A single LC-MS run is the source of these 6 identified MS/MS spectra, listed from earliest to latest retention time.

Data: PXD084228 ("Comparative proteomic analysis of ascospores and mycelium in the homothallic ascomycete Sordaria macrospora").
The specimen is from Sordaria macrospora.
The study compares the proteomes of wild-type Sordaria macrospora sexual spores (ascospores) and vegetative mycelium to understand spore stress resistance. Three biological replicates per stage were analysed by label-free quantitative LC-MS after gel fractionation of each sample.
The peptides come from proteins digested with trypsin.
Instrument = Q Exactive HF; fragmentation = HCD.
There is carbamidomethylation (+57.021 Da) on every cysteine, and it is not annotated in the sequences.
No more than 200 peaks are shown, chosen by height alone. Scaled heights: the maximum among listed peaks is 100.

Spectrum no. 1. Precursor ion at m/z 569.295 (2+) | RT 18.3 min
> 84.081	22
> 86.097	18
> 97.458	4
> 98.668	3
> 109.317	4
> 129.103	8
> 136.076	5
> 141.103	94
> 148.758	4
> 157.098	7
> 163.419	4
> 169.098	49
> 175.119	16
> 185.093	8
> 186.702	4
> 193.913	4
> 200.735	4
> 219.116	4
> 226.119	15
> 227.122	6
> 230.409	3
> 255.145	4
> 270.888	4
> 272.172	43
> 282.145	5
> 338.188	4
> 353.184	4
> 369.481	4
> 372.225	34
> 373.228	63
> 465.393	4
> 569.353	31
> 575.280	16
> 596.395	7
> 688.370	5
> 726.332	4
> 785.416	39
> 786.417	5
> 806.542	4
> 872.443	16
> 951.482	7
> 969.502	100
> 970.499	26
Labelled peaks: 175.119 [y1+ +R]; 272.172 [y2+ +P]; 575.280 [y5+ +SSE]; 688.370 [y6+ +I]; 785.416 [y7+ +P]; 872.443 [y8+ +S]; 969.502 [y9+ +P]; 169.098 [b2+ +AP]; 353.184 [b4+ +PS]; 255.145 [y2-NH3+]; 951.482 [y9-H2O+]; 141.103 [a2+]; 157.098 [internal PS-CO]; 185.093 [internal PS]; 282.145 [internal PPS]; 86.097 [immonium L/I]; 786.417 [y7+ 13C]; 970.499 [y9+ 13C]
Interpretation: APPSPISSEPR, probable, 90%

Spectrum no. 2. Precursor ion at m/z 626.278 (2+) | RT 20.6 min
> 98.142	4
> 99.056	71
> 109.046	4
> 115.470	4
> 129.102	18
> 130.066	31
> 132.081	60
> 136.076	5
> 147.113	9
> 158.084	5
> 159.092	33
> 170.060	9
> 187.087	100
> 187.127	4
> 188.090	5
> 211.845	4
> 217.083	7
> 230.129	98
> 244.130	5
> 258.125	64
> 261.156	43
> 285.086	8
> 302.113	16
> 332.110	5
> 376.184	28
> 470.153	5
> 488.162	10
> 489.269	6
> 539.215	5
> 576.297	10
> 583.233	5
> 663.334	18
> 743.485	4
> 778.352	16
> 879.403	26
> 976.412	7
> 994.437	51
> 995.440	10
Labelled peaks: 147.113 [y1+ +K]; 261.156 [y2+ +N]; 376.184 [y3+ +D]; 489.269 [y4+ +I]; 576.297 [y5+ +S]; 663.334 [y6+ +S]; 778.352 [y7+ +D]; 879.403 [y8+ +T]; 994.437 [y9+ +D]; 258.125 [b2+ +AW]; 129.102 [y1-H2O+]; 244.130 [y2-NH3+]; 976.412 [y9-H2O+]; 230.129 [a2+]; 217.083 [internal DT]; 302.113 [internal WD]; 332.110 [internal DTD]; 159.092 [immonium W]; 995.440 [y9+ 13C]
Interpretation: AWDTDSSIDNK, confident, 99%

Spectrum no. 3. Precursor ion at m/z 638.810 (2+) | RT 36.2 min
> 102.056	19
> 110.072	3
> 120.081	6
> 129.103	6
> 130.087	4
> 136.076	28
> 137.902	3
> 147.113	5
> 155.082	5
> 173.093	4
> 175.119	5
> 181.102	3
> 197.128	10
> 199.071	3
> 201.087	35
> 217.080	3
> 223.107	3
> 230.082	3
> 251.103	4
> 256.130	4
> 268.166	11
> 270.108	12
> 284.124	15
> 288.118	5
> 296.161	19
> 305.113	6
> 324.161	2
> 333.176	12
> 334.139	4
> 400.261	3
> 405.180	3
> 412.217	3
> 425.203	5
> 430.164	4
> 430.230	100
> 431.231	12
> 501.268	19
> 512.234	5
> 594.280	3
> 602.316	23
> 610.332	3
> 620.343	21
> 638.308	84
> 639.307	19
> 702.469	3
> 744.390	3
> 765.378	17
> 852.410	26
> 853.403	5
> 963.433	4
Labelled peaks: 147.113 [y1+ +K]; 333.176 [y3+ +GE]; 430.230 [y4+ +P]; 501.268 [y5+ +A]; 602.316 [y6+ +T]; 765.378 [y7+ +Y]; 852.410 [y8+ +S]; 296.161 [b3+ +[Gln->pyro-Glu]-QLA]; 425.203 [b4+ +E]; 512.234 [b5+ +S]; 129.103 [y1-H2O+]; 130.087 [y1-NH3+]; 412.217 [y4-H2O+]; 197.128 [a2+]; 268.166 [a3+]; 155.082 [internal PG]; 173.093 [internal TA]; 199.071 [internal ES-H2O]; 201.087 [internal AE]; 217.080 [internal ES]; 223.107 [internal SY-CO]; 251.103 [internal SY]; 270.108 [internal AES-H2O]; 284.124 [internal PGE]; 288.118 [internal AES]; 102.056 [immonium E]; 136.076 [immonium Y]; 431.231 [y4+ 13C]
Interpretation: [Gln->pyro-Glu]-QLAESYTAPGEK, confident, 99%

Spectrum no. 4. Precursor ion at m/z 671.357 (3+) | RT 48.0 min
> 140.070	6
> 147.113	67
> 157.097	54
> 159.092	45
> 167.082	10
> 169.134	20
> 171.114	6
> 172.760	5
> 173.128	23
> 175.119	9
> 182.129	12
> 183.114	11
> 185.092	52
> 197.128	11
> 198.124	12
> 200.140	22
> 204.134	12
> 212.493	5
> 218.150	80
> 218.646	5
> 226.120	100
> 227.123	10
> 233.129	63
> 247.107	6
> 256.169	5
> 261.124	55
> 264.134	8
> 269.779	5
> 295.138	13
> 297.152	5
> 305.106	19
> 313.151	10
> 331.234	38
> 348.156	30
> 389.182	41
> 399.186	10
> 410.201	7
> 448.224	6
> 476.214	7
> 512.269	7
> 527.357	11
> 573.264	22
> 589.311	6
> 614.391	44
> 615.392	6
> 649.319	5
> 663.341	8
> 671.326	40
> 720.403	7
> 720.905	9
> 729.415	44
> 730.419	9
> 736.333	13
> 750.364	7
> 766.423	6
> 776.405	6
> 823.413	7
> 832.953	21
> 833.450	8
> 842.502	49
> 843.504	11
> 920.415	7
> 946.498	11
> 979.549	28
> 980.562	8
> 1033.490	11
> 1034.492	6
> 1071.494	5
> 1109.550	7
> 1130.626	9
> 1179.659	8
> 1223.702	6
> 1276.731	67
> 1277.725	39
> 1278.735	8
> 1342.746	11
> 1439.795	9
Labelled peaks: 147.113 [y1+ +K]; 218.150 [y2+ +A]; 331.234 [y3+ +L]; 527.357 [y5+ +PV]; 614.391 [y6+ +S]; 729.415 [y7+ +D]; 842.502 [y8+ +L]; 979.549 [y9+ +H]; 1179.659 [y11+ +SL]; 1276.731 [y12+ +P]; 1439.795 [y13+ +Y]; 720.403 [y13++]; 832.953 [y15++ +PQ]; 261.124 [b2+ +YP]; 348.156 [b3+ +S]; 573.264 [b5+ +PQ]; 736.333 [b6+ +Y]; 920.415 [b8+ +PS]; 1033.490 [b9+ +L]; 200.140 [y2-H2O+]; 233.129 [a2+]; 157.097 [internal PS-CO]; 167.082 [internal PS-H2O]; 169.134 [internal PV-CO]; 185.092 [internal PS]; 197.128 [internal PV]; 198.124 [internal PQ-CO]; 226.120 [internal PQ]; 295.138 [internal SPQ-H2O]; 313.151 [internal SPQ]; 389.182 [internal PQY]; 399.186 [internal DSPV]; 476.214 [internal SPQY]; 227.123 [internal PQ 13C]; 615.392 [y6+ 13C]; 720.905 [y13++ 13C]; 730.419 [y7+ 13C]; 833.450 [y15++ 13C]; 843.504 [y8+ 13C]; 1034.492 [b9+ 13C]; 1277.725 [y12+ 13C]; 1278.735 [y12+ 13C2]
Interpretation: YPSPQYPSLHLDSPVLAK, confident, 99%

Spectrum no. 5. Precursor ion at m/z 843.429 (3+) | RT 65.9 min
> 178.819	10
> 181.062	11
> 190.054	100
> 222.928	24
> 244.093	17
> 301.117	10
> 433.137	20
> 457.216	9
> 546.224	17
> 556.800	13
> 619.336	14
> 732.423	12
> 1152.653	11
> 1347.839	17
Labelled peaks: 619.336 [y7+]; 732.423 [y8+ +I]; 1152.653 [y12+]; 190.054 [b1+ +[Acetyl]-M[Oxidation]]; 433.137 [b3+ +EN]; 546.224 [b4+ +L]; 244.093 [internal EN]
Interpretation: [Acetyl]-M[Oxidation]ENLPTTYDGPVHIAVIGGTGLSK, probable, 90%

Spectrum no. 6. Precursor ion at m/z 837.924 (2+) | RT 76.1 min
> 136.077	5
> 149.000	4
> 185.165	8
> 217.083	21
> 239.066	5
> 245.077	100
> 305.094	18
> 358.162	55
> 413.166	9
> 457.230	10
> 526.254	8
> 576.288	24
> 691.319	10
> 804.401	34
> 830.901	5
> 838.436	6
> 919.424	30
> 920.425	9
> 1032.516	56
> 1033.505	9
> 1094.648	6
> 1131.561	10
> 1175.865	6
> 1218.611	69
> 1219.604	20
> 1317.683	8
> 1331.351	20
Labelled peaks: 576.288 [y4+]; 691.319 [y5+ +D]; 804.401 [y6+ +I]; 919.424 [y7+ +D]; 1032.516 [y8+ +L]; 1218.611 [y10+ +SV]; 1317.683 [y11+ +V]; 245.077 [b2+ +DE]; 358.162 [b3+ +L]; 457.230 [b4+ +V]; 526.254 [b5-H2O+]; 217.083 [a2+]; 920.425 [y7+ 13C]; 1219.604 [y10+ 13C]
Interpretation: DELVSVLDIDTNWR, confident, 99%